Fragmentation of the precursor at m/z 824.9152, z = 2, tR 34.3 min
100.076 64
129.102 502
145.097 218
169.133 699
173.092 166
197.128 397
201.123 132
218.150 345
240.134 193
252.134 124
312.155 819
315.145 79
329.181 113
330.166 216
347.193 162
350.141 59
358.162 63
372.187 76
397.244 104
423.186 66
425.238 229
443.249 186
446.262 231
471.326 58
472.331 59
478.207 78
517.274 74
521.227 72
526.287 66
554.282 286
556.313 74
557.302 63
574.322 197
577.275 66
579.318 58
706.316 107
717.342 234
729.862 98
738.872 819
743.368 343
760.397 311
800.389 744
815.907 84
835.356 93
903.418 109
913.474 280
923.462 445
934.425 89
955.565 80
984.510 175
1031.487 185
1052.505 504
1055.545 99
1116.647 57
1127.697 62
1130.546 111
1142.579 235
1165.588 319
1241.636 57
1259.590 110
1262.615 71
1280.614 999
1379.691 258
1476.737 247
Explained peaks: 145.10 a2; 169.13 int(PV-CO); 173.09 b2; 197.13 int(PV); 201.12 y2-NH3; 218.15 y2; 252.13 b3-H2O; 312.16 int(PVD); 315.15 int(WQ); 329.18 y3-H2O; 330.17 y3-NH3; 347.19 y3; 358.16 int(DLE); 425.24 int(PVDL); 446.26 y4; 478.21 int(YWQ); 521.23 int(DLEY); 554.28 int(PVDLE); 556.31 y5-H2O; 574.32 y5; 577.28 int(YWQV); 579.32 b6-H2O; 717.34 int(PVDLEY); 729.86 y12-H2O++; 738.87 y12++; 743.37 y6-NH3; 760.40 y6; 815.91 parent-H2O++; 923.46 y7; 1052.51 y8; 1165.59 y9; 1262.62 y10-H2O; 1280.61 y10; 1379.69 y11; 1476.74 y12
Rank 1: ATPVDLEYWQVEKA
Probability: 99%
Modifications: none; Formula: C76H113N17O24; Precursor error: +0.9 ppm
Likely interfering peptide: LSELLGKDVKFVSAAIGPEAEAAR (3+, m/z 824.46): 443.25 b4; 517.27 y5; 800.39 y8; 913.47 y9; 984.51 y10; 1055.55 y11; 1142.58 y12

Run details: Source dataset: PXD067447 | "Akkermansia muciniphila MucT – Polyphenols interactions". Sample organism: Akkermansia muciniphila ATCC BAA-835. Sample details: strain: MucT (ATCC BAA-835); material: cells; medium: basal medium; treatment: vehicle control; time: 21 h. The peptides result from digestion with trypsin. The instrument in this experiment was Orbitrap Exploris 480; ions were fragmented by HCD.